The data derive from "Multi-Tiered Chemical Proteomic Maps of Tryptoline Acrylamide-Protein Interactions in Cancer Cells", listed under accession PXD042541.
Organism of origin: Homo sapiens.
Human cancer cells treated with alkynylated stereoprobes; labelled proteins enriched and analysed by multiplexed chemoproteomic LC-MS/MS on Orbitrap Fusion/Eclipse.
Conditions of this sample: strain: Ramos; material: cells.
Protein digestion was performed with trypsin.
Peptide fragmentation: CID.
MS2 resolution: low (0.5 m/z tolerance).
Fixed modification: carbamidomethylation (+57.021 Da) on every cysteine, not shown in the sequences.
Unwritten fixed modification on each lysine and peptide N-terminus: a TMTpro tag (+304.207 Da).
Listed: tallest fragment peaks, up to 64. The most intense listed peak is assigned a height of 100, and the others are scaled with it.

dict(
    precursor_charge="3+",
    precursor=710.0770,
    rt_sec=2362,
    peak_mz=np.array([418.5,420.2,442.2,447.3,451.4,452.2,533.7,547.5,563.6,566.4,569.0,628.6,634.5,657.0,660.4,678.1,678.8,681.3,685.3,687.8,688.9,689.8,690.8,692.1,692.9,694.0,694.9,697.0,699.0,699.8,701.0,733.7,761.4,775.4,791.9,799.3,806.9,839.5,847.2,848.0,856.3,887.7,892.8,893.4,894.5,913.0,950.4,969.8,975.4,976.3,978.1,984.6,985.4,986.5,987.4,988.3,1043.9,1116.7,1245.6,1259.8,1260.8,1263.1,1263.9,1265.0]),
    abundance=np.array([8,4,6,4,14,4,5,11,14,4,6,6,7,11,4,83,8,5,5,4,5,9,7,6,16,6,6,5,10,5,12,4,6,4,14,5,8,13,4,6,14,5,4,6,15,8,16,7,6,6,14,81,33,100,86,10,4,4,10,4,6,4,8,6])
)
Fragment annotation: {"451.4": "y(1)", "628.6": "y(5)++", "791.9": "y(7)++", "856.3": "y(8)++", "418.5": "b(1)", "547.5": "b(2)", "1116.7": "b(6)", "1245.6": "b(7)", "839.5": "b(8)++", "701.0": "y(6)-H2O++", "984.6": "b(5)-H2O", "452.2": "y(1) isotope", "985.4": "b(5)-H2O isotope"}
Interpretation: LEYYENEKK
Reliability: 98%
Modified residues: only the fixed ones
Molecular formula: C79[13C]21H157N15[15N]6O28
Theoretical neutral mass: 2127.2034 Da
Explained intensity: 27%
Bonds covered: 6 of 8
Measured neutral mass: 2127.209 Da